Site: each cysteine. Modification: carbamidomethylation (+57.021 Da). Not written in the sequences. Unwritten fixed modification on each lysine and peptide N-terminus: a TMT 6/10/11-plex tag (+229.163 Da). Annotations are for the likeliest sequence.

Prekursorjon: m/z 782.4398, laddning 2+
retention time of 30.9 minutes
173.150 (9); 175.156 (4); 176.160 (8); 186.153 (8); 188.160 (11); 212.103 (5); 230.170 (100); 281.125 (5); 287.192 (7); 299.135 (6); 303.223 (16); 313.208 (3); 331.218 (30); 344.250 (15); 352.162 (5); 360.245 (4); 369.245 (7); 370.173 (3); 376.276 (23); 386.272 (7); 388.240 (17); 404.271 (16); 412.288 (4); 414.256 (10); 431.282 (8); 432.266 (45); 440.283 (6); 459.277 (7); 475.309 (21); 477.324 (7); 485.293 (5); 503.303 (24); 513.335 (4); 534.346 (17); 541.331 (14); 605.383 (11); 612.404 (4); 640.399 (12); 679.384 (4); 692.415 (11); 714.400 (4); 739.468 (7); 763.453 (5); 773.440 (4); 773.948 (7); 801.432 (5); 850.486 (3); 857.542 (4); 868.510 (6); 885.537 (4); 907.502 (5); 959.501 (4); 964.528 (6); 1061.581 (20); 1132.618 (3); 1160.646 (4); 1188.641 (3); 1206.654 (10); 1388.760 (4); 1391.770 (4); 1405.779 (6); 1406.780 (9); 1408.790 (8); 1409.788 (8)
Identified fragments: 230.17 (whole tag) | 432.27 (b2) | 331.22 (b1) | 503.30 (b3) | 376.28 (y1) | 475.31 (a3) | 1061.58 (y10) | 534.35 (y3) | 303.22 (a1) | 404.27 (a2) | 692.42 (y5) | 605.38 (y4) | 414.26 (b2-H2O) | 477.32 (y2) | 773.95 (prec-H2O++ isotope) | 964.53 (y9) | 299.14 (internal PGGS) | 907.50 (y8) | 212.10 (internal PGG) | 763.45 (y6) | 485.29 (b3-H2O) | 801.43 (b7) | 773.44 (prec-H2O++) | 959.50 (b9) | 714.40 (b6) | 370.17 (internal PGGSA) | 850.49 (y7) | 1132.62 (y11)
Sequences that fit:
  TTAPGGSASAGTK	almost certain
PTMs: only the fixed ones | Elemental formula: C60[13C]8H116N16[15N]2O23 | Theoretical neutral mass: 1562.8670 Da | Mass error: -1.2 ppm | Bond coverage: 12 of 12 | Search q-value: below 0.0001 | Neutral mass: 1562.865 Da | Order not shown by the fragments: none

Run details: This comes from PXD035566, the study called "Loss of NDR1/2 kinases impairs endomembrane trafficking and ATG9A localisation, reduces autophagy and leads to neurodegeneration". Species sampled: Mus musculus. Conditions of this sample: strain: C57BL/6J background; material: hippocampus; time: postnatal day 20; extract: total proteome (phospho-enrichment flow-through), high-pH reversed-phase fraction; tmt mix: 5 control and 5 Ndr1/2 double knockout hippocampi; fraction: high-pH fraction 4. The proteins underwent trypsin digestion. Fragmentation by HCD; spectra measured on Orbitrap Eclipse.